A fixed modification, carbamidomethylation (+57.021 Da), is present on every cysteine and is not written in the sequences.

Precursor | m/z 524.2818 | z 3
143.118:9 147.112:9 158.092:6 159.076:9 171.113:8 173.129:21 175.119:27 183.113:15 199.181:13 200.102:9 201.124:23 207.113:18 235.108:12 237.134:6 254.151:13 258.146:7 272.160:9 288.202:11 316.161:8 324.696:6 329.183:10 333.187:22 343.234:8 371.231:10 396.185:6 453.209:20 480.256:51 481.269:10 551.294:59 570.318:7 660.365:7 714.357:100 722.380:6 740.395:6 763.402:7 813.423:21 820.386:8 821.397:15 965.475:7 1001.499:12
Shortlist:
1. LSAVAQSTVYAFSAR [confident, 99%]
Monoisotopic mass: 1569.8151 Da
Precursor error: +5.4 ppm
Matched intensity: 79%
Bonds covered: 10 of 14
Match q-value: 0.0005
Protein: Glutathione peroxidase 1 (Gpx1, P04041)
Observed mass: 1569.824 Da
Peak labels: 143.12 (internal AV-CO); 158.09 (y1-NH3); 159.08 (internal SA); 171.11 (internal AV); 173.13 (a2); 175.12 (y1); 183.11 (b2-H2O); 200.10 (internal AQ); 201.12 (b2); 207.11 (internal YA-CO); 235.11 (internal YA); 254.15 (b3-H2O); 258.15 (internal SAV); 272.16 (b3); 316.16 (y3-NH3); 329.18 (internal SAVA); 333.19 (y3); 343.23 (a4); 371.23 (b4); 480.26 (y4); 551.29 (y5); 570.32 (b6); 714.36 (y6); 740.40 (b8-H2O); 813.42 (y7); 1001.50 (y9)

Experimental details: The biological material was derived from Rattus norvegicus. The sample: strain: Sprague-Dawley; material: liver; treatment: disulfiram; dose: 100 mg/kg body weight; medium: standard diet; time: 12 weeks. The enzyme used for digestion was trypsin. Run on Q Exactive, fragmented with HCD.